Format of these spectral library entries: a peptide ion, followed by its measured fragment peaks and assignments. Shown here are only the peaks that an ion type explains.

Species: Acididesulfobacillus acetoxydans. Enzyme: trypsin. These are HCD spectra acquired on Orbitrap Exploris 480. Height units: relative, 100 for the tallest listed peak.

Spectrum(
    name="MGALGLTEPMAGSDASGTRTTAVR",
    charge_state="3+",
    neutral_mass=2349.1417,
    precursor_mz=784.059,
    mzs=[104.054, 171.114, 175.120, 189.070, 242.153, 260.108, 299.173, 345.195, 373.193, 402.222, 430.212, 510.286, 515.304, 543.298, 626.335, 639.823, 675.348, 755.383, 778.055, 778.391, 780.382, 780.880, 789.393, 844.910, 853.919, 895.441, 904.439, 960.981, 980.480, 989.492, 1019.554, 1046.031, 1110.068],
    intensities=[5, 3, 6, 11, 4, 34, 3, 8, 5, 5, 9, 11, 5, 4, 3, 5, 5, 3, 4, 8, 2, 6, 100, 4, 29, 3, 73, 20, 6, 59, 4, 9, 3],
    assignment=["immonium M", "internal-LG", "y1", "b2", "internal-GAL", "b3", "internal-GALG", "a4", "b4", "a5", "b5", "y10(2+)", "a6", "b6", "b7-18", "y13(2+)", "y14(2+)", "b8-18", "prec-18(3+)", "prec-17(3+)", "y16-18(2+)", "y16-17(2+)", "y16(2+)", "y17-18(2+)", "y17(2+)", "y18-18(2+)", "y18(2+)", "y19(2+)", "y20-18(2+)", "y20(2+)", "y10", "y21(2+)", "y23(2+)"]
)
Estimated probability: 99%

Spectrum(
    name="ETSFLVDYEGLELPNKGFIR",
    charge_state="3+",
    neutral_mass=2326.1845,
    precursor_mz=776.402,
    mzs=[102.056, 120.081, 136.077, 213.089, 300.120, 447.189, 560.280, 686.887, 768.417, 825.930, 826.437, 831.490, 875.467, 932.008, 944.564, 1073.614],
    intensities=[27, 73, 55, 23, 23, 39, 21, 28, 40, 62, 84, 100, 93, 46, 35, 40],
    assignment=["a1", "immonium F", "immonium Y", "b2-18", "b3-18", "b4-18", "b5-18", "y12(2+)", "y13(2+)", "y14(2+)", "y14(2+)+i", "y7", "y15(2+)", "y16(2+)", "y8", "y9"]
)
Estimated probability: 90%

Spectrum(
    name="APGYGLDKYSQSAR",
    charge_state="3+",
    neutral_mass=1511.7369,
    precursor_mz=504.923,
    mzs=[136.077, 141.103, 158.095, 169.099, 175.120, 226.122, 246.158, 278.117, 461.253, 477.742, 481.241, 548.281, 562.787, 603.284, 644.324, 663.828, 664.317, 672.833, 711.345, 712.359, 721.369, 839.450, 954.480],
    intensities=[53, 31, 11, 14, 47, 16, 38, 15, 15, 17, 72, 61, 45, 11, 41, 14, 41, 100, 47, 22, 27, 23, 17],
    assignment=["immonium Y", "a2", "y1-17", "b2", "y1", "b3", "y2", "internal-GYG", "y4", "y8(2+)", "y13(3+)", "y5", "y10(2+)", "internal-PGYGLD", "y11(2+)", "y12-18(2+)", "y12-17(2+)", "y12(2+)", "y6", "y13-18(2+)", "y13(2+)", "y7", "y8"]
)
Estimated probability: 99%

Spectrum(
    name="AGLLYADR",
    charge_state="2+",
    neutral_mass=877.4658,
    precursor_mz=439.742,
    mzs=[101.072, 129.067, 136.076, 143.119, 158.093, 171.114, 175.120, 199.182, 214.157, 227.177, 242.151, 249.161, 273.121, 277.158, 284.198, 290.147, 319.170, 327.242, 344.160, 355.235, 361.185, 430.738, 507.226, 524.249, 620.302, 637.333, 750.421, 807.438],
    intensities=[3, 5, 10, 5, 2, 3, 20, 7, 2, 3, 31, 3, 3, 2, 2, 3, 3, 4, 2, 3, 22, 1, 3, 100, 2, 67, 8, 12],
    assignment=["a2", "b2", "immonium Y", "internal-GL-28", "y1-17", "internal-GL", "y1", "internal-LL-28", "a3", "internal-LL", "b3", "internal-LY-28", "y2-17", "internal-LY", "internal-GLL", "y2", "y5(2+)", "a4", "y3-17", "b4", "y3", "prec-18(2+)", "y4-17", "y4", "y5-17", "y5", "y6", "y7"]
)
Estimated probability: 99%

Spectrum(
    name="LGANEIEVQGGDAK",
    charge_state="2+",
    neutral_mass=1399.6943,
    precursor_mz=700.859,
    mzs=[129.103, 171.114, 356.196, 357.177, 447.222, 468.213, 485.237, 575.286, 674.351, 803.386, 916.467, 1045.520],
    intensities=[35, 39, 16, 15, 35, 29, 24, 24, 48, 100, 71, 26],
    assignment=["y1-18", "b2", "b4", "internal-NEI", "y5", "b5-17", "b5", "y6", "y7", "y8", "y9", "y10"]
)
Estimated probability: 99%